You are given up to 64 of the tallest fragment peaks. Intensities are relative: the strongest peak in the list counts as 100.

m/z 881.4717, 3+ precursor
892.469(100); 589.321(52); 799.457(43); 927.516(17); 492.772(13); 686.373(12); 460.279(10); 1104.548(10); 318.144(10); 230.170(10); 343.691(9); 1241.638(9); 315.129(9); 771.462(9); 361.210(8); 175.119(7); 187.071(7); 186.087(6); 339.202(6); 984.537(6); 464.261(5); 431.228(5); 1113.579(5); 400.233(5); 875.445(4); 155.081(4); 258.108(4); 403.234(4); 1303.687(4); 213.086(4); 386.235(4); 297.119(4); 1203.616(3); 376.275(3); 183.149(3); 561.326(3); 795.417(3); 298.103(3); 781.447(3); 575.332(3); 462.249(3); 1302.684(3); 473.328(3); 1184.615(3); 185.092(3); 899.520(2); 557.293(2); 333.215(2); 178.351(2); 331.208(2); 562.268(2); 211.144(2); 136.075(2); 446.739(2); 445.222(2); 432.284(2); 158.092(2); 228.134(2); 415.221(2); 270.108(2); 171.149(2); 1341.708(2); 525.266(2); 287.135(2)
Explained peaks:
| m/z | ion |
|---|---|
| 175.12 | y1 +R |
| 331.21 | y3 +GV |
| 462.25 | y4 +M |
| 575.33 | y5 +L |
| 795.42 | y7 +GY |
| 892.47 | y8 +P |
| 446.74 | y8^2+ |
| 1104.55 | y10 +PD |
| 1203.62 | y11 +V |
| 1302.68 | y12 +V |
| 361.21 | b1 +[TMT6plex]-M |
| 460.28 | b2 +V |
| 589.32 | b3 +E |
| 686.37 | b4 +P |
| 799.46 | b5 +I |
| 927.52 | b6 +Q |
| 984.54 | b7 +G |
| 1113.58 | b8 +E |
| 1184.62 | b9 +A |
| 1241.64 | b10 +G |
| 158.09 | y1-NH3 |
| 445.22 | y4-NH3 |
| 875.45 | y8-NH3 |
| 781.45 | b5-H2O |
| 333.22 | a1 |
| 432.28 | a2 |
| 561.33 | a3 |
| 771.46 | a5 |
| 899.52 | a6 |
| 155.08 | int. PG |
| 183.15 | int. PI-CO |
| 185.09 | int. PD-CO |
| 186.09 | int. QG |
| 187.07 | int. GE |
| 211.14 | int. PI |
| 213.09 | int. PD |
| 228.13 | int. AGV |
| 258.11 | int. GEA |
| 270.11 | int. DPG |
| 297.12 | int. QGE-H2O |
| 315.13 | int. QGE |
| 318.14 | int. PGY |
| 339.20 | int. PIQ |
| 431.23 | int. PGYL |
| 525.27 | int. PIQGE |
| 562.27 | int. PGYLM |
| 136.08 | imm(Y) |
| 230.17 | intact tag |
| 1303.69 | y12 iso1 |
Likeliest peptide: [TMT6plex]-MVEPIQGEAGVVVPDPGYLMGVR (90%)
Mods: a TMT 6/10/11-plex tag on the N-terminus
Explained intensity: 87%
Cleavages seen: 19 of 22
Protein: Ornithine aminotransferase, mitochondrial (OAT, P04181)
Protein positions: 228-250
Protein's organism: Homo sapiens
Observed mass: 2641.393 Da
Cleavage: one end was not made by the enzyme

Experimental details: The study covers Homo sapiens and Mus musculus. The study profiles proteome, phosphoproteome and enriched kinome of estrogen receptor-positive breast cancer patient-derived xenograft tumors, including ESR1 fusion-driven models, to find kinase reprogramming that could be targeted. Tumors were compared in multiplexed TMT experiments with deep fractionation and by targeted kinobead assays. Conditions of this sample: material: patient-derived xenograft tumor; clinical group: ER-positive breast cancer; fraction: 05. Digestion enzyme: trypsin. Mass spectrometer: LTQ Orbitrap. Fragmentation method: HCD.